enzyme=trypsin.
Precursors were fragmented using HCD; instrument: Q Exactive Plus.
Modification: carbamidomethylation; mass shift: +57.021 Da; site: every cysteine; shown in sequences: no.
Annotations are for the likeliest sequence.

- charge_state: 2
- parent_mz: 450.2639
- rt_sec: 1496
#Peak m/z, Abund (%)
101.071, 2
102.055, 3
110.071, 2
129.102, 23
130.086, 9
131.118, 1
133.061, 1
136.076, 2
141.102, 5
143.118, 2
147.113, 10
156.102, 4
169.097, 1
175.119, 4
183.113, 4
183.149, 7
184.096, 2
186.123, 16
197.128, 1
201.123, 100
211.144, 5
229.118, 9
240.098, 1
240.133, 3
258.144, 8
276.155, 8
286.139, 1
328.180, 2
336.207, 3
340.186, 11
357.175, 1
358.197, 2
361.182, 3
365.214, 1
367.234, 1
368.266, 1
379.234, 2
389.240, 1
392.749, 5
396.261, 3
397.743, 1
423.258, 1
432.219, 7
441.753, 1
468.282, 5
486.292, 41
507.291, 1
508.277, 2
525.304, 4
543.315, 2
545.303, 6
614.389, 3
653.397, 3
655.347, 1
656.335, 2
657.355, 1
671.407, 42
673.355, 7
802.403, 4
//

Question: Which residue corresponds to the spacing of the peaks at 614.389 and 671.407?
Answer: Observed difference: 57.018. Matching residue: glycine (G). Residue mass: 57.021.

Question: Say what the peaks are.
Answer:
147.113,y_1 +K
276.155,y_2 +E
389.240,y_3 +I
486.292,y_4 +P
614.389,y_5 +K
671.407,y_6 +G
336.207,y_6^2+
392.749,y_7^2+ +I
229.118,b_2 +DI
286.139,b_3 +G
129.102,y_1-18
130.086,y_1-17
468.282,y_4-18
653.397,y_6-18
201.123,a_2
258.144,a_3
441.753,p-17^2+
183.149,int PI-28
186.123,int GK
211.144,int PI
340.186,int PIE
396.261,int IGKP
102.055,immonium E

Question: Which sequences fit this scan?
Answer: DIGKPIEK
Conf.: 0.99
Runners-up: nothing close
Another precursor seems to contribute: VEQLAGER (2+, m/z 451.24): y_1 175.119, b_3 357.175, y_3 361.182, y_4 432.219, y_5 545.303, y_7 802.403